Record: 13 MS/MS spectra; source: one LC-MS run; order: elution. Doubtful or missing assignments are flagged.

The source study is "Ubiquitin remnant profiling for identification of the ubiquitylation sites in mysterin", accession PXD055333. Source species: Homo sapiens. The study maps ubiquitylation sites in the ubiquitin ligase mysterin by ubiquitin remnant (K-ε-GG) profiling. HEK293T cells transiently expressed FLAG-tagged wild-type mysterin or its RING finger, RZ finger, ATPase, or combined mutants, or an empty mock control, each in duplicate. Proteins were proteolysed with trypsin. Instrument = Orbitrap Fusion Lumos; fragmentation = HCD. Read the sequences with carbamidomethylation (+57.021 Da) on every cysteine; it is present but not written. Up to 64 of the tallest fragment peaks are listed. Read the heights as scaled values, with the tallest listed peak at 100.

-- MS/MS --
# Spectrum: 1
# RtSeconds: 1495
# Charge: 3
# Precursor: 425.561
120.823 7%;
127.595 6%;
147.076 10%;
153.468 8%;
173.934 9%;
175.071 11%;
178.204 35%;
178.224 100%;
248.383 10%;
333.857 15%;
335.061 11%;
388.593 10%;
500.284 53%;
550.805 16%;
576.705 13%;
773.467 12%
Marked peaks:
773.467	y5
500.284	y7 2+ +PE
333.857	y7 3+
550.805	y8 2+ +T
175.071	b2 +SS
147.076	a2
Proposed sequence: SSTPEEVKK[GG]R [45%]; alternatively SSTPEEVK[GG]KR [40%]
Observed mass: 1273.661 Da

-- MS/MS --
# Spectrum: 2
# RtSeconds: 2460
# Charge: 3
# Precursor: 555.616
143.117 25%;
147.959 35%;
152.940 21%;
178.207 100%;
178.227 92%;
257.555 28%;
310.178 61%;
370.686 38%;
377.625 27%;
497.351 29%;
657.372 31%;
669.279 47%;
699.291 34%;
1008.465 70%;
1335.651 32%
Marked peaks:
310.178	y2 +YK
669.279	y5 +DED
1008.465	y7 +PK[GG]
497.351	b5
657.372	b6 +C
Proposed sequence: KAVVVCPK[GG]DEDYK [90%]
Observed mass: 1663.826 Da | Residues the ladder does not order: K1-V5, P7-K8, D9-D11, Y12-K13

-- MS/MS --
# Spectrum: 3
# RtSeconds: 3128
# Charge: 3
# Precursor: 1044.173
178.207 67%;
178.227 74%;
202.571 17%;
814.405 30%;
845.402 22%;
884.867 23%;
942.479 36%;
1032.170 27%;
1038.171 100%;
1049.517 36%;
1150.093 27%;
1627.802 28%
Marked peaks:
845.402	y8
1627.802	y14
814.405	y14 2+
942.479	y17 2+ +AGK
1049.517	y19 2+ +DV
1038.171	precursor-H2O 3+
Proposed sequence: ESKEEETSIDVAGKPNEVTK[GG]AAESPDQK [55%]; alternatively ESKEEETSIDVAGKPNEVTKAAESPDQK[GG] [5%]
Observed mass: 3129.497 Da

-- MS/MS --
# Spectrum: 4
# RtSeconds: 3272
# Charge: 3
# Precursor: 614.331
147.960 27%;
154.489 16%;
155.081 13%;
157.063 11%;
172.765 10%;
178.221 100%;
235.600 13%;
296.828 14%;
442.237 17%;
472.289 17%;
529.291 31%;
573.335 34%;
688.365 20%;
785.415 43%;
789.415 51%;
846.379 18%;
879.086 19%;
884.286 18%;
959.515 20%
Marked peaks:
472.289	y4
573.335	y5 +T
688.365	y6 +D
789.415	y7 +T
959.515	y9 +GL
785.415	b6
Proposed sequence: KGEK[GG]DIPGLTDTTVPR [45%]; alternatively K[GG]GEKDIPGLTDTTVPR [45%]
Observed mass: 1839.971 Da

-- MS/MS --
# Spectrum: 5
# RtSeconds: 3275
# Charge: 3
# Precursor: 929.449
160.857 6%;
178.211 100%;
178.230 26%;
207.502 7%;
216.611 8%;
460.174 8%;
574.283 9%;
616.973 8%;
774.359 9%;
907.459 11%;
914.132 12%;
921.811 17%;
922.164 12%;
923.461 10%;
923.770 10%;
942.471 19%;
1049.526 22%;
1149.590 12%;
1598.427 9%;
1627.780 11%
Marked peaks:
574.283	y5
774.359	y7 +AE
1627.780	y14
942.471	y17 2+ +AGK
1049.526	y19 2+ +DV
1149.590	y21 2+ +SI
923.461	precursor-H2O 3+
923.770	precursor-NH3 3+
Proposed sequence: EEETSIDVAGKPNEVTK[GG]AAESPDQK [75%]; alternatively EEETSIDVAGK[GG]PNEVTKAAESPDQK [10%]
Observed mass: 2785.325 Da

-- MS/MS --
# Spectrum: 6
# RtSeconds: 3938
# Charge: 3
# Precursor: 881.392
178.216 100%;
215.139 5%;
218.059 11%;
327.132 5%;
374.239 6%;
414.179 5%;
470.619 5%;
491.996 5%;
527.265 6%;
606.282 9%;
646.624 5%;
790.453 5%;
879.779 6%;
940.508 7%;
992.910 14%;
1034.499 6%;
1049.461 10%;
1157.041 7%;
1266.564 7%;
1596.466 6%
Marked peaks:
606.282	y5
1034.499	y7 +K[GG]W
992.910	y17 2+
1049.461	y18 2+ +I
218.059	b2 +GC
414.179	b4-H2O
527.265	b5-H2O
Proposed sequence: GCITIIGGGDTATCCAK[GG]WNTEDK [60%]
Observed mass: 2641.154 Da

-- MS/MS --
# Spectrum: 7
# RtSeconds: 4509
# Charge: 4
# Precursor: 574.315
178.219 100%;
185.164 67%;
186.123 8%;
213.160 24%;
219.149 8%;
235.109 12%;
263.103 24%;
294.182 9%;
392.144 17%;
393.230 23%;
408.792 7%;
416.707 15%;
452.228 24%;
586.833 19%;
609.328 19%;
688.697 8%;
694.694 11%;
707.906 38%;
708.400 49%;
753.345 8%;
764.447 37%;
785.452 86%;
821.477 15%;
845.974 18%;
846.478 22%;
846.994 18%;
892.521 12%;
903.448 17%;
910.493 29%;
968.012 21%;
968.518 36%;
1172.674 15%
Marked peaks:
785.452	y7
393.230	y7 2+
1172.674	y11
586.833	y11 2+
707.906	y12 2+ +K[GG]
764.447	y13 2+ +L
845.974	y14 2+ +Y
910.493	y15 2+ +E
968.012	y16 2+ +D
694.694	y17 3+ +F
213.160	b2 +LV
185.164	a2
186.123	int. GK
235.109	int. FD-CO
263.103	int. FD
392.144	int. FDE
846.478	y14 2+ isotope
968.518	y16 2+ isotope
Proposed sequence: LVFDEYLK[GG]TTGKPIEASIR [90%]
Observed mass: 2293.231 Da | Residues the ladder does not order: L1-V2, T9-K12, P13-R19

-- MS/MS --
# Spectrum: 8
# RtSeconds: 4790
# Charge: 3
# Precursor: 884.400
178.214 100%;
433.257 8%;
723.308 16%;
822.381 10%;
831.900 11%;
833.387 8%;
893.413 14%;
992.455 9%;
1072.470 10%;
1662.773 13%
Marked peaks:
723.308	y6
822.381	y7 +V
893.413	y8 +A
1662.773	y14
992.455	y17 2+ +FSS
1072.470	y18 2+ +C
Proposed sequence: GFGFVCFSSPEEATK[GG]AVTEM[Oxidation]NGR [90%]
Observed mass: 2650.178 Da | Residues the ladder does not order: G1-V5, F7-S9, P10-K15, T18-R23

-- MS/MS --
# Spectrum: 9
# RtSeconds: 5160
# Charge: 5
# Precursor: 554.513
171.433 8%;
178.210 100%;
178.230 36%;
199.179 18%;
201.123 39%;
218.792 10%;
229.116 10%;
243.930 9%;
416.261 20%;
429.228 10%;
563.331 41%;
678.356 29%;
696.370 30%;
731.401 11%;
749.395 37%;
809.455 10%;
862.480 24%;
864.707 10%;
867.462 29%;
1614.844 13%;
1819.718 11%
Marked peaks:
416.261	y4
563.331	y5 +F
678.356	y6 +D
749.395	y7 +A
862.480	y8 +L
867.462	y15 2+
229.116	b2 +DL
696.370	b6
809.455	b7 +L
201.123	a2
Proposed sequence: DLKPQNLLIDDKGTIK[GG]LADFGLAR [45%]; alternatively DLKPQNLLIDDK[GG]GTIKLADFGLAR [45%]
Observed mass: 2767.529 Da

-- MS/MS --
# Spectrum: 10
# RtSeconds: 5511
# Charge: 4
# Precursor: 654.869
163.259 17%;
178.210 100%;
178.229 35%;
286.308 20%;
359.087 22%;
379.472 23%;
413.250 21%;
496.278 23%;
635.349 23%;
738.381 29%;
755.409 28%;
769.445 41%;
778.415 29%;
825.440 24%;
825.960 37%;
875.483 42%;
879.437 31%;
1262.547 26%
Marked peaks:
778.415	y6
825.440	y14 2+
755.409	b6
769.445	b13 2+
738.381	b6-NH3
Proposed sequence: LK[GG]DLGNLVLRPFGLSTENFQIK [60%]
Observed mass: 2615.447 Da

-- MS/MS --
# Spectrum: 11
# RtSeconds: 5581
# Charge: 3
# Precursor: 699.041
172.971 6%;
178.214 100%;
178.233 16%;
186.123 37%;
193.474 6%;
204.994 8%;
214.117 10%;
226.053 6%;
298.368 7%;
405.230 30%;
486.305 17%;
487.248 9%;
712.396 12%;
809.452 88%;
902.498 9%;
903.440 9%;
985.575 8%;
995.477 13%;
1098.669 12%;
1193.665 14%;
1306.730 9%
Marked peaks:
486.305	y3 +PK[GG]K
712.396	y5 +PE
809.452	y6 +P
405.230	y6 2+
1193.665	y10
1306.730	y11 +L
214.117	b2 +NV
186.123	a2
Proposed sequence: NVFDEAILAALEPPEPK[GG]K [85%]; alternatively NVFDEAILAALEPPEPKK[GG] [5%]
Observed mass: 2094.101 Da | Residues the ladder does not order: N1-V2, F3-I7, A9-E12, P14-E15, P16-K18

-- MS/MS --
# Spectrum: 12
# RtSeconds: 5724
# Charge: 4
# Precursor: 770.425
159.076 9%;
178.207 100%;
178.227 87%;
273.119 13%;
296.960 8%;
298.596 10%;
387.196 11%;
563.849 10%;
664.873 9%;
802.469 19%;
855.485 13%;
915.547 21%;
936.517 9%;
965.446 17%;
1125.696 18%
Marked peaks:
802.469	y7
915.547	y8 +I
1125.696	y10 +PL
159.076	b2 +SA
273.119	b4 +GG
Proposed sequence: SAGGLMFNTGIGQHILK[GG]NPLIINSIIDK [60%]
Observed mass: 3077.671 Da

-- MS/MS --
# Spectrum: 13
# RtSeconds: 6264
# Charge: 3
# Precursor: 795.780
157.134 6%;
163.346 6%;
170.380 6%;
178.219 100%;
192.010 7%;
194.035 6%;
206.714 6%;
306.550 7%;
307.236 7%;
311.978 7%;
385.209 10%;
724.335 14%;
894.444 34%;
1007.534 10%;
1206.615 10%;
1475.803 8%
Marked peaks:
724.335	y6
894.444	y8 +GL
1007.534	y9 +L
1206.615	y11 +QA
1475.803	y14 +GLV
385.209	b4
157.134	a2
Proposed sequence: ALEALVAK[GG]GLVQALGLSNFNSR [90%]
Observed mass: 2384.318 Da | Residues the ladder does not order: A1-A4, L5-K8, G9-V11, Q12-A13, G15-L16, S17-R22